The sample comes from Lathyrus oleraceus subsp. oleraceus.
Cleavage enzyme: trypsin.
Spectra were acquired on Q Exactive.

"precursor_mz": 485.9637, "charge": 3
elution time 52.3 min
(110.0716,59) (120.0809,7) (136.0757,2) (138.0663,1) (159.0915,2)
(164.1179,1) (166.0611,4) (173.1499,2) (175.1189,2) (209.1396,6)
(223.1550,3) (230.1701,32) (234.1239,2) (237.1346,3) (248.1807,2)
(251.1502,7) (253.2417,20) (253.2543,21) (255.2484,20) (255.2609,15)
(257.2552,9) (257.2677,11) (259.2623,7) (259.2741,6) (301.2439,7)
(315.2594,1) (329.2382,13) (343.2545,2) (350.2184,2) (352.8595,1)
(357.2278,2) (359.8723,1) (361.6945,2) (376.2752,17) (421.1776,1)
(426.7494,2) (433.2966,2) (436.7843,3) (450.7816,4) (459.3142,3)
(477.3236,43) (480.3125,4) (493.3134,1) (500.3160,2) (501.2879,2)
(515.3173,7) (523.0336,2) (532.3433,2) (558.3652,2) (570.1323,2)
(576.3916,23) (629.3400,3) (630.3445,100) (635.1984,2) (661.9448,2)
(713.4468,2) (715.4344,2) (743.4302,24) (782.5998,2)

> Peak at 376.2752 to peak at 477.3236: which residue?
A difference of 101.0484 is observed; it matches threonine (T), residue mass 101.0477.

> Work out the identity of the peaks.
mz,ion
376.2752,y1 +K[+229.1629]
477.3236,y2 +T
576.3916,y3 +V
713.4468,y4 +H
357.2278,y4++
329.2382,b1 +[+229.1629]-V
515.3173,b2 +W
630.3445,b3 +D
743.4302,b4 +L
459.3142,y2-H2O
301.2439,a1
715.4344,a4
209.1396,int(HV-CO)
223.1550,int(LH-CO)
237.1346,int(HV)
251.1502,int(LH)
350.2184,int(LHV)
110.0716,immonium H
159.0915,immonium W
230.1701,tag ion

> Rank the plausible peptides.
#1 [+229.1629]-VWDLHVTK[+229.1629], 0.99

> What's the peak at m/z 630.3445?
m/z 630.3445 represents b3, namely the first 3 residues (VWD), charge 1+.